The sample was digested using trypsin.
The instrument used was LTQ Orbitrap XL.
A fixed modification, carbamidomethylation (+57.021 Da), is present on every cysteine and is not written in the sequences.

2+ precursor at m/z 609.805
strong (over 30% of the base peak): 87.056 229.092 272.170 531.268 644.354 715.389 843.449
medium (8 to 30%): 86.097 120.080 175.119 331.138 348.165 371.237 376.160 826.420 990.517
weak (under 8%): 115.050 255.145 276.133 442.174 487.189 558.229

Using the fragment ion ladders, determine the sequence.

Precursor m/z = 609.805, charge = 2+, neutral mass = 1217.595 Da.

Take water plus a proton (19.018) as the start and read the y series from the C-terminus:
y1 175.119: +156.101 = R
y2 272.170: +97.051 = P
y3 371.237: +99.067 = V
y4 531.268: +160.031 = C(+57.02)
y5 644.354: +113.086 = L/I
y6 715.389: +71.035 = A
y7 843.449: +128.060 = Q
y8 990.517: +147.068 = F
Beyond the last y ion, up to the whole peptide (MH+): 228.09 = a gap that fits M + P, or N + N (order open)

From the N-terminus, the b series, with one proton (1.007) as its origin:
b? 115.050: +114.043 = a mass that would fit N, or G + G
b? 229.092: +114.042 = N
b? 376.160: +147.068 = F

Putting the steps together: (114.043 Da)NFQALCVPR. This is not a full sequence. L = Leu or Ile.

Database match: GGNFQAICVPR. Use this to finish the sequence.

GG accounts for the 114.043 gap (calc. 114.043).
Its calculated mass is 1217.598 Da, and the precursor gives 1217.595.

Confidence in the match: very high, 99%
Fragment assignments: imm. L/I = 86.097; a2 = 87.056; b2 = 115.050; imm. F = 120.080; y1 = 175.119; b3 = 229.092; y2-NH3 = 255.145; y2 = 272.170; int FQ = 276.133; a4 = 348.165; y3 = 371.237; b4 = 376.160; b5-NH3 = 487.189; y4 = 531.268; b6-NH3 = 558.229; y5 = 644.354; y6 = 715.389; y7-NH3 = 826.420; y7 = 843.449; y8 = 990.517